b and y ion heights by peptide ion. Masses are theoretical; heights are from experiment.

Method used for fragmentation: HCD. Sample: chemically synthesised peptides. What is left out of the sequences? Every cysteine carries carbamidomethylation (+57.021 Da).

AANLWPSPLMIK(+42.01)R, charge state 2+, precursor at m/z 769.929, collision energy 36
143.081 ... 6.00 (b_2)
175.119 ... 9.00 (y_1)
257.124 ... 41.99 (b_3)
345.224 ... 1.00 (y_2)
370.208 ... 10.00 (b_4)
400.247 ... 2.00 (y_6^2)
458.309 ... 1.00 (y_3)
556.288 ... 6.00 (b_5)
589.349 ... 2.00 (y_4)
702.433 ... 1.00 (y_5)
799.486 ... 7.00 (y_6)
886.518 ... 6.00 (y_7)
983.571 ... 100.00 (y_8)
1169.650 ... 12.00 (y_9)

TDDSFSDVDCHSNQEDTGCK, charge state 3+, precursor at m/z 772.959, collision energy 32
147.113 ... 7.00 (y_1)
217.082 ... 64.01 (b_2)
307.143 ... 14.00 (y_2)
332.109 ... 45.00 (b_3)
364.165 ... 16.00 (y_3)
419.141 ... 23.00 (b_4)
465.213 ... 40.99 (y_4)
566.209 ... 3.00 (b_5)
580.240 ... 14.00 (y_5)
588.241 ... 9.00 (y_10^2)
668.256 ... 26.00 (y_11^2)
709.282 ... 11.00 (y_6)
725.770 ... 25.00 (y_12^2)
775.304 ... 28.00 (y_13^2)
832.817 ... 29.00 (y_14^2)
837.341 ... 6.00 (y_7)
867.337 ... 13.00 (b_8)
876.333 ... 100.00 (y_15^2)
949.868 ... 48.00 (y_16^2)
951.384 ... 22.00 (y_8)
993.384 ... 35.01 (y_17^2)
1038.416 ... 32.01 (y_9)
1050.897 ... 49.00 (y_18^2)
1108.411 ... 9.00 (y_19^2)
1175.475 ... 12.00 (y_10)
1335.505 ... 8.00 (y_11)
1450.532 ... 8.00 (y_12)

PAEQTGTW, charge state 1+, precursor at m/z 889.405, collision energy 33
169.097 ... 34.01 (b_2)
298.140 ... 49.00 (b_3)
426.198 ... 100.00 (b_4)
527.246 ... 38.99 (b_5)
584.267 ... 16.00 (b_6)
592.273 ... 16.00 (y_5)
685.315 ... 37.99 (b_7)

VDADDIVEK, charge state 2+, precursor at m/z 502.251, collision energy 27
147.113 ... 6.00 (y_1)
215.103 ... 58.01 (b_2)
276.155 ... 9.00 (y_2)
286.140 ... 5.00 (b_3)
375.224 ... 11.00 (y_3)
395.203 ... 1.00 (y_7^2)
401.167 ... 2.00 (b_4)
488.308 ... 7.00 (y_4)
516.194 ... 2.00 (b_5)
603.335 ... 13.00 (y_5)
629.278 ... 4.00 (b_6)
718.362 ... 22.00 (y_6)
789.399 ... 100.00 (y_7)
904.426 ... 96.00 (y_8)

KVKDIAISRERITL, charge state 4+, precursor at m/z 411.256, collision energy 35
132.102 ... 4.00 (y_1)
228.171 ... 5.00 (b_2)
233.150 ... 4.00 (y_2)
236.150 ... 2.00 (b_4^2)
437.759 ... 37.99 (y_7^2)
471.293 ... 4.00 (b_4)
472.284 ... 7.00 (y_12^3)
494.301 ... 58.01 (y_8^2)
502.335 ... 2.00 (y_4)
505.307 ... 3.00 (y_13^3)
529.819 ... 100.00 (y_9^2)
586.362 ... 20.00 (y_10^2)
631.377 ... 2.00 (y_5)
643.875 ... 28.00 (y_11^2)
655.414 ... 1.00 (b_6)
707.922 ... 7.00 (y_12^2)

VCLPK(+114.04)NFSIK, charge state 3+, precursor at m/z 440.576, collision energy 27
147.113 ... 28.00 (y_1)
247.652 ... 1.00 (y_4^2)
260.106 ... 58.01 (b_2)
260.197 ... 11.00 (y_2)
347.229 ... 23.00 (y_3)
356.694 ... 3.00 (b_5^2)
373.190 ... 30.00 (b_3)
425.743 ... 4.00 (y_6^2)
470.243 ... 3.00 (b_4)
474.269 ... 100.00 (y_7^2)
494.297 ... 27.00 (y_4)
530.811 ... 40.99 (y_8^2)
608.340 ... 35.01 (y_5)
610.826 ... 13.00 (y_9^2)
712.381 ... 3.00 (b_5)
850.478 ... 7.00 (y_6)
947.531 ... 34.01 (y_7)
1060.524 ... 2.00 (b_8)

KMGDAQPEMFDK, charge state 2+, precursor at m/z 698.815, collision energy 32
147.113 ... 39.73 (y_1)
260.143 ... 9.59 (b_2)
262.140 ... 39.73 (y_2)
317.164 ... 5.48 (b_3)
409.208 ... 31.51 (y_3)
429.195 ... 1.37 (b_8^2)
432.191 ... 17.81 (b_4)
540.249 ... 31.51 (y_4)
569.248 ... 1.37 (y_10^2)
631.287 ... 45.22 (b_6)
669.291 ... 5.48 (y_5)
766.344 ... 100.00 (y_6)
857.382 ... 16.44 (b_8)
894.403 ... 5.48 (y_7)
965.440 ... 21.92 (y_8)
988.423 ... 16.44 (b_9)
1080.467 ... 6.85 (y_9)
1135.491 ... 8.22 (b_10)
1137.488 ... 52.04 (y_10)
1250.518 ... 10.96 (b_11)
1268.529 ... 38.36 (y_11)

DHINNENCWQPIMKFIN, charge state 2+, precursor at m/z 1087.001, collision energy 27
133.061 ... 3.64 (y_1)
246.145 ... 3.64 (y_2)
253.093 ... 87.26 (b_2)
366.177 ... 65.48 (b_3)
393.213 ... 5.45 (y_3)
480.220 ... 20.00 (b_4)
521.308 ... 41.82 (y_4)
594.263 ... 16.37 (b_5)
652.349 ... 32.74 (y_5)
656.262 ... 7.28 (b_10^2)
704.789 ... 10.91 (b_11^2)
723.306 ... 20.00 (b_6)
761.331 ... 12.73 (b_12^2)
826.851 ... 9.09 (b_13^2)
837.349 ... 16.37 (b_7)
862.486 ... 87.26 (y_7)
890.898 ... 9.09 (b_14^2)
960.958 ... 5.45 (y_15^2)
964.433 ... 100.00 (b_15^2)
990.544 ... 7.28 (y_8)
997.379 ... 14.55 (b_8)
1020.975 ... 98.19 (b_16^2)
1029.488 ... 21.81 (y_16^2)
1183.458 ... 20.00 (b_9)
1311.517 ... 63.62 (b_10)
1521.654 ... 9.09 (b_12)

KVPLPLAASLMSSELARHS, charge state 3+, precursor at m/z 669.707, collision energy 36
106.050 ... 5.00 (y_1)
228.171 ... 27.50 (b_2)
243.109 ... 17.51 (y_2)
292.169 ... 2.50 (y_5^2)
325.223 ... 7.50 (b_3)
360.244 ... 5.00 (b_7^2)
395.763 ... 5.00 (b_8^2)
399.210 ... 10.00 (y_3)
400.206 ... 5.00 (y_7^2)
438.307 ... 7.50 (b_4)
443.723 ... 7.50 (y_8^2)
470.247 ... 17.51 (y_4)
509.243 ... 5.00 (y_9^2)
583.331 ... 17.51 (y_5)
609.301 ... 5.00 (y_11^2)
644.819 ... 5.00 (y_12^2)
648.444 ... 2.50 (b_6)
680.338 ... 25.00 (y_13^2)
712.374 ... 10.00 (y_6)
736.880 ... 7.50 (y_14^2)
785.406 ... 100.00 (y_15^2)
799.406 ... 20.01 (y_7)
841.948 ... 7.50 (y_16^2)
877.551 ... 5.00 (b_9)
886.438 ... 40.02 (y_8)
890.475 ... 25.00 (y_17^2)
990.635 ... 5.00 (b_10)
1017.478 ... 27.50 (y_9)
1130.562 ... 10.00 (y_10)
1217.594 ... 12.50 (y_11)
1288.631 ... 7.50 (y_12)
1359.669 ... 2.50 (y_13)

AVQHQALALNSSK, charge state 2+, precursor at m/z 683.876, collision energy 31
147.113 ... 25.00 (y_1)
171.113 ... 18.01 (b_2)
234.145 ... 29.00 (y_2)
299.171 ... 23.00 (b_3)
321.177 ... 33.01 (y_3)
374.709 ... 5.00 (b_7^2)
410.227 ... 6.00 (b_8^2)
435.220 ... 45.00 (y_4)
436.230 ... 36.01 (b_4)
466.769 ... 4.00 (b_9^2)
534.793 ... 100.00 (y_10^2)
548.304 ... 29.00 (y_5)
564.289 ... 39.99 (b_5)
567.307 ... 5.00 (b_11^2)
598.823 ... 27.00 (y_11^2)
619.341 ... 43.99 (y_6)
635.326 ... 36.01 (b_6)
648.357 ... 16.00 (y_12^2)
732.425 ... 39.99 (y_7)
748.410 ... 38.99 (b_7)
803.462 ... 93.02 (y_8)
819.447 ... 47.00 (b_8)
931.521 ... 81.01 (y_9)
932.531 ... 45.00 (b_9)
1046.574 ... 12.00 (b_10)
1068.580 ... 79.00 (y_10)
1133.606 ... 7.00 (b_11)
1196.638 ... 9.00 (y_11)

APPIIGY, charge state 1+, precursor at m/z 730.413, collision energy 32
169.097 ... 71.00 (b_2)
182.081 ... 9.00 (y_1)
239.103 ... 5.00 (y_2)
266.150 ... 100.00 (b_3)
352.187 ... 10.00 (y_3)
379.234 ... 100.00 (b_4)
492.318 ... 64.01 (b_5)
549.340 ... 13.00 (b_6)
562.324 ... 23.00 (y_5)
659.376 ... 75.00 (y_6)

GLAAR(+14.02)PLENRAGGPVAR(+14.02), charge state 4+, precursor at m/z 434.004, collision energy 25
171.113 ... 3.00 (b_2)
456.262 ... 4.00 (y_9^2)
497.955 ... 11.00 (y_14^3)
521.634 ... 100.00 (y_15^3)
625.852 ... 3.00 (y_12^2)

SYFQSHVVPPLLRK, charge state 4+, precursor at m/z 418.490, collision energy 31
147.113 ... 7.00 (y_1)
251.103 ... 12.00 (b_2)
303.214 ... 3.00 (y_2)
313.721 ... 23.00 (y_5^2)
362.247 ... 97.02 (y_6^2)
375.664 ... 1.00 (b_6^2)
411.782 ... 1.00 (y_7^2)
416.298 ... 27.00 (y_3)
425.198 ... 2.00 (b_7^2)
474.286 ... 4.00 (y_12^3)
474.732 ... 2.00 (b_8^2)
529.382 ... 26.00 (y_4)
529.845 ... 3.00 (y_9^2)
573.361 ... 5.00 (y_10^2)
626.435 ... 100.00 (y_5)
637.391 ... 3.00 (y_11^2)
710.925 ... 2.00 (y_12^2)
723.488 ... 95.02 (y_6)
822.556 ... 12.00 (y_7)
849.389 ... 4.00 (b_7)
921.624 ... 6.00 (y_8)
948.457 ... 2.00 (b_8)